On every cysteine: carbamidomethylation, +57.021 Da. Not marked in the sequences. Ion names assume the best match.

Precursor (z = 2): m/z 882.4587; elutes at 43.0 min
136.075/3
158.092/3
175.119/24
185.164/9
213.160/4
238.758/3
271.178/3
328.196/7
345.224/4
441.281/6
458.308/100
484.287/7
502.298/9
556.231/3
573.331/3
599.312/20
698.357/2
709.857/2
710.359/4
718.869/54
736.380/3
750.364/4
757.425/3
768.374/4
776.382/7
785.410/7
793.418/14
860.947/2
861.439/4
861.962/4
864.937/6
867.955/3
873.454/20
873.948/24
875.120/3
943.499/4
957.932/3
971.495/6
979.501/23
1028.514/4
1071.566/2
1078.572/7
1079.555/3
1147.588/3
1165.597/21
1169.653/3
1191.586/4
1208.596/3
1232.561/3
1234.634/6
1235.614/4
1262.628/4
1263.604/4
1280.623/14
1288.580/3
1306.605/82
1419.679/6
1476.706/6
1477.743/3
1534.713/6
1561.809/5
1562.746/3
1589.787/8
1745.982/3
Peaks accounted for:
- y1, 175.119
- y3, 345.224
- y4, 458.308
- y5, 573.331
- y7, 793.418
- y8, 979.501
- y9, 1078.572
- y10, 1165.597
- y11, 1280.623
- y12++, 718.869
- y13++, 776.382
- b2, 213.160
- b4, 484.287
- b5, 599.312
- b7, 785.410
- b8, 971.495
- b9, 1028.514
- b10, 1191.586
- b11, 1306.605
- b12, 1419.679
- b12++, 710.359
- b13, 1476.706
- b14, 1589.787
- y1-NH3, 158.092
- y2-NH3, 271.178
- y3-NH3, 328.196
- y4-NH3, 441.281
- y10-H2O, 1147.588
- y11-H2O, 1262.628
- y11-NH3, 1263.604
- y12-H2O++, 709.857
- y13-NH3, 1534.713
- b11-H2O, 1288.580
- a2, 185.164
- a8, 943.499
- precursor-H2O++, 873.454
- precursor-NH3++, 873.948
- immonium Y, 136.075
Plausible peptides:
  LVDRDSVWGYDLGLR [0.99]
Theoretical neutral mass: 1762.9002 Da | Observed mass: 1762.903 Da

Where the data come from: Recorded for this sample: run type: standard. Fragmentation was carried out by HCD. Origin: chemical peptide synthesis.